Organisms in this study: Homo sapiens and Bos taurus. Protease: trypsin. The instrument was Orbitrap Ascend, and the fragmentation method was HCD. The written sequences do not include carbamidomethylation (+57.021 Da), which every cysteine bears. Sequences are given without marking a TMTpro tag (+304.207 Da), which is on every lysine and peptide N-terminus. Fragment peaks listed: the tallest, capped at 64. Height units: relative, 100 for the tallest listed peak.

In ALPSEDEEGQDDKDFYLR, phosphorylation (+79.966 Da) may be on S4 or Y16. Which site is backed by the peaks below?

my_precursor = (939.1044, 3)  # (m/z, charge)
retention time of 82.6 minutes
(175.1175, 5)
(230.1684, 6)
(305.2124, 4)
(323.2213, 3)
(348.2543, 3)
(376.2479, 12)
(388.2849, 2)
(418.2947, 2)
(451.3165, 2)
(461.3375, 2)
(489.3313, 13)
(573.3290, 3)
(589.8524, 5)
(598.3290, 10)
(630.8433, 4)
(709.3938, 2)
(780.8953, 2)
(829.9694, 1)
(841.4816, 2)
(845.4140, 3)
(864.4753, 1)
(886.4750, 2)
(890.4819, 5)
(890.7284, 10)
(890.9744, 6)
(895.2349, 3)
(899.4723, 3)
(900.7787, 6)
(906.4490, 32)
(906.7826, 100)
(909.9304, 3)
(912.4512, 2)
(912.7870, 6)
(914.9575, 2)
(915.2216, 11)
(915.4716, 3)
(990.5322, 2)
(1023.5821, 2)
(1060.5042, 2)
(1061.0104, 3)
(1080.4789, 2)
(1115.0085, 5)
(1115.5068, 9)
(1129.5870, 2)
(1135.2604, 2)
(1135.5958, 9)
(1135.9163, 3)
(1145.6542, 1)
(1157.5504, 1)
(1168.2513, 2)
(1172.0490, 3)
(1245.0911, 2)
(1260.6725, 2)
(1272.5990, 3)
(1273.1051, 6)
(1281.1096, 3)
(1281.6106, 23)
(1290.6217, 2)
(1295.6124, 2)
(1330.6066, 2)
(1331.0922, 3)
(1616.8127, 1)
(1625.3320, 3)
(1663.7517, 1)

Modified at S4: ALPS[+79.9663]EDEEGQDDKDFYLR. Putting the modification on S4 matches y6²⁺ at 573.3290, y4 at 598.3290 and y7²⁺ at 630.8433; putting it on Y16 does not.

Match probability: 99%
Peak assignments: prec-H3PO4³⁺+i at 906.78, prec-H3PO4³⁺ at 906.45, b2 at 489.33, b1 at 376.25, y4 at 598.33, y16-H3PO4²⁺+i at 1115.51, y16-H3PO4²⁺ at 1115.01, y1 at 175.12, whole tag at 305.21, y7²⁺ at 630.84, y6²⁺ at 573.33, b14-H3PO4²⁺+i at 1061.01, y12²⁺ at 909.93, a1 at 348.25, y11²⁺ at 845.41, b6-H3PO4 at 899.47, y10²⁺ at 780.90, y7 at 1260.67, b14-H3PO4²⁺ at 1060.50, a2 at 461.34, y6 at 1145.65, b8-H3PO4 at 1157.55